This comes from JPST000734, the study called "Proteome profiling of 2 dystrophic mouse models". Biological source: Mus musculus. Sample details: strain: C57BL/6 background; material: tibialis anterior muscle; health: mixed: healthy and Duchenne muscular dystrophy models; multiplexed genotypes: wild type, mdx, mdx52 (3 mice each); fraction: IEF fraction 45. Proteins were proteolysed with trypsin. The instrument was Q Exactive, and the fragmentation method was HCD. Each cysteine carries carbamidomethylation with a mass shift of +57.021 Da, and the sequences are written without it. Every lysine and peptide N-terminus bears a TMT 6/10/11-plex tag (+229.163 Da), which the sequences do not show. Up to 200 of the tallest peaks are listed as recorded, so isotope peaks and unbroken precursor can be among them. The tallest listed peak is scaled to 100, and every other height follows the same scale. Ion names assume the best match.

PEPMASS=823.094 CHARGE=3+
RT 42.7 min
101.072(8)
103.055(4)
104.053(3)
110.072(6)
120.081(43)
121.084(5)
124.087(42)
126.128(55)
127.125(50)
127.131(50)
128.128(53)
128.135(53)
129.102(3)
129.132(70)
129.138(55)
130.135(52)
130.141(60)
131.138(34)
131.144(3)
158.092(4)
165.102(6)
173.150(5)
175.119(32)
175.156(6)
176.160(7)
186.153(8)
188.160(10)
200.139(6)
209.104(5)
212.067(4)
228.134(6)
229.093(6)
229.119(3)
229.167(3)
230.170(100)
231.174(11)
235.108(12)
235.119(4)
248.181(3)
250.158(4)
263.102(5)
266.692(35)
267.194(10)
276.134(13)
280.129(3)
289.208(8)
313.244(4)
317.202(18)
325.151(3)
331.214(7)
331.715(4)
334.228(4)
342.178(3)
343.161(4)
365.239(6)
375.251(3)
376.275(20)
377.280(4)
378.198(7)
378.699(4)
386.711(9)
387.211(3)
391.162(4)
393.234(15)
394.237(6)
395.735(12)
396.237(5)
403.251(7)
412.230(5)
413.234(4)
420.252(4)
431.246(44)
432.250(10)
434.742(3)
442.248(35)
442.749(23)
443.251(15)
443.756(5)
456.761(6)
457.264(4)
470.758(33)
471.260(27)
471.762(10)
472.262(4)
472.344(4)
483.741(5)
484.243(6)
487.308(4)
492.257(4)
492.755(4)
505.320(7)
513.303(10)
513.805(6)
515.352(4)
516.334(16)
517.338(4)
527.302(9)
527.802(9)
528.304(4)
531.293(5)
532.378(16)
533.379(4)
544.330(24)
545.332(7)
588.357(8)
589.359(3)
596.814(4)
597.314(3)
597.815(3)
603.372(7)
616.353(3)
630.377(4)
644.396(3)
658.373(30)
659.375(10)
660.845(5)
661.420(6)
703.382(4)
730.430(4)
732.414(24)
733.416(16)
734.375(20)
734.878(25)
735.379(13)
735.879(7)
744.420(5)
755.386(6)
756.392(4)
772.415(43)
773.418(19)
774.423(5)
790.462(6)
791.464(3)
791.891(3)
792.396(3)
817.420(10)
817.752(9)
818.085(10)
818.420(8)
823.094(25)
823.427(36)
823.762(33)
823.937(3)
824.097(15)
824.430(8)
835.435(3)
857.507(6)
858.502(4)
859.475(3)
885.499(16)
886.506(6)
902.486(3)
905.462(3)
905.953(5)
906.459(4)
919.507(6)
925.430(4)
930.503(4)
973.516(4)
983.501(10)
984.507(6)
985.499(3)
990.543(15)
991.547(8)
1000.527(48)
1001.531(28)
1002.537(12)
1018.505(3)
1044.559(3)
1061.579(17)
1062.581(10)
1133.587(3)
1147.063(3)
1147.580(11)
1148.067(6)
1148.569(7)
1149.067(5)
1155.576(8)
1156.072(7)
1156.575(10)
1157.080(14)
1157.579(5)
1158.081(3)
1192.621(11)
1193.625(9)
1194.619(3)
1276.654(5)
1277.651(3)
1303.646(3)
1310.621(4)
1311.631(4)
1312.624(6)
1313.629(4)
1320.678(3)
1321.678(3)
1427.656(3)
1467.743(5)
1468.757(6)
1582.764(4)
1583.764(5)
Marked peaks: 101.072 -> imm Q; 104.053 -> imm M; 120.081 -> imm F; 121.084 -> imm F isotope; 126.128 -> reporter; 127.125 -> reporter; 127.131 -> reporter; 128.128 -> reporter; 128.135 -> reporter; 129.132 -> reporter; 129.138 -> reporter; 130.135 -> reporter; 130.141 -> reporter; 131.138 -> reporter; 131.144 -> reporter; 158.092 -> y(1)-NH3; 175.119 -> y(1); 200.139 -> internal NL-CO; 228.134 -> internal NL; 229.093 -> internal NN; 229.119 -> internal ID; 230.170 -> whole tag; 231.174 -> whole tag isotope; 235.108 -> internal DF-CO; 263.102 -> internal DF; 266.692 -> y(2)++; 267.194 -> y(2)++ isotope; 276.134 -> internal FQ; 289.208 -> a(1); 317.202 -> b(1); 331.214 -> y(3)++; 331.715 -> y(3)++ isotope; 342.178 -> internal NLN; 343.161 -> internal NID; 391.162 -> internal DFQ; 395.735 -> y(4)++; 396.237 -> y(4)++ isotope; 403.251 -> a(2); 431.246 -> b(2); 432.250 -> b(2) isotope; 487.308 -> internal EK; 515.352 -> y(2)-NH3; 516.334 -> a(3); 517.338 -> a(3) isotope; 527.302 -> b(3)-NH3; 528.304 -> b(3)-NH3 isotope; 531.293 -> y(7)++; 532.378 -> y(2); 533.379 -> y(2) isotope; 544.330 -> b(3); 545.332 -> b(3) isotope; 596.814 -> y(8)++; 597.314 -> y(8)++ isotope; 597.815 -> y(8)++ 2nd isotope; 616.353 -> internal EEK; 630.377 -> a(4); 644.396 -> y(3)-NH3; 658.373 -> b(4); 659.375 -> b(4) isotope; 660.845 -> y(9)++; 661.420 -> y(3); 734.375 -> y(10)++; 734.878 -> y(10)++ isotope; 735.379 -> y(10)++ 2nd isotope; 735.879 -> y(10)++ 3rd isotope; 744.420 -> a(5); 755.386 -> b(5)-NH3; 756.392 -> b(5)-NH3 isotope; 772.415 -> b(5); 773.418 -> b(5) isotope; 774.423 -> b(5) 2nd isotope; 790.462 -> y(4); 791.464 -> y(4) isotope; 791.891 -> y(11)++; 792.396 -> y(11)++ isotope; 817.420 -> p-NH3+++; 817.752 -> p-NH3+++ isotope; 818.085 -> p-NH3+++ 2nd isotope; 818.420 -> p-NH3+++ 3rd isotope; 823.094 -> p+++; 823.427 -> p+++ isotope; 823.762 -> p+++ 2nd isotope; 824.097 -> p+++ 3rd isotope; 857.507 -> a(6); 885.499 -> b(6); 886.506 -> b(6) isotope; 902.486 -> y(5)-NH3; 905.462 -> y(13)++; 919.507 -> y(5); 973.516 -> y(6)-NH3; 983.501 -> b(7)-NH3; 984.507 -> b(7)-NH3 isotope; 990.543 -> y(6); 991.547 -> y(6) isotope; 1000.527 -> b(7); 1001.531 -> b(7) isotope; 1002.537 -> b(7) 2nd isotope; 1044.559 -> y(7)-NH3; 1061.579 -> y(7); 1062.581 -> y(7) isotope; 1192.621 -> y(8); 1193.625 -> y(8) isotope; 1194.619 -> y(8) 2nd isotope; 1303.646 -> y(9)-NH3; 1320.678 -> y(9); 1321.678 -> y(9) isotope; 1467.743 -> y(10); 1468.757 -> y(10) isotope; 1582.764 -> y(11); 1583.764 -> y(11) isotope
Leading candidate: SNLNNIDFQMAAEEEKR [confident]
Formula: C99[13C]8H173N27[15N]2O35S | Theoretical neutral mass: 2466.2579 Da | Intensity explained: 72% | Backbone bonds with an ion: 16 of 16 | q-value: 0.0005